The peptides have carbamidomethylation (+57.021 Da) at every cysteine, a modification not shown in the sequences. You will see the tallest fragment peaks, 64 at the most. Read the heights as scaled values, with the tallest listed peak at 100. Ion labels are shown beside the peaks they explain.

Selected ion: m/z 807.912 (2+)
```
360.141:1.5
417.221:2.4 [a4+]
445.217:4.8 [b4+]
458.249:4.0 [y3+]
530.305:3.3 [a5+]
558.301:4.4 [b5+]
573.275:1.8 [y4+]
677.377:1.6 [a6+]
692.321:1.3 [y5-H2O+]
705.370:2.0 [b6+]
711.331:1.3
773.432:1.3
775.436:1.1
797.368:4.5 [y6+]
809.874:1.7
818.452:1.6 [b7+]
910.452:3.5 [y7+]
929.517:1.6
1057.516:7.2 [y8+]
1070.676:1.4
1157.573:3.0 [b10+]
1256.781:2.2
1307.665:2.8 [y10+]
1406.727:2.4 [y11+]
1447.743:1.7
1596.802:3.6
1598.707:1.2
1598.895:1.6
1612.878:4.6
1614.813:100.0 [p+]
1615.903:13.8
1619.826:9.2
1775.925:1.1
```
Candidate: (-17.03)-QPVHIFLSHDWPR
Match confidence: 99%
Formula: C77H107N21O18; Explained intensity: 75%; Cleavages seen: 8 of 12; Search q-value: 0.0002; Protein match: Lariat debranching enzyme (Dbr1, Q923B1); Protein positions: 166-178; Species: Mus musculus; Order not fixed by the main ion series: Q1-P2, S8-H9, W11-R13

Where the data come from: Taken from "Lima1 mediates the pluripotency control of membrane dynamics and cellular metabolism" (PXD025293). The sample derives from Mus musculus. The sample: treatment: proximity-dependent biotinylation of Lima1 interactors; extract: anti-biotin antibody enrichment of biotinylated peptides. Protease: trypsin. Instrument | timsTOF Pro. The software merged each recognised isotope cluster into one peak at charge 1.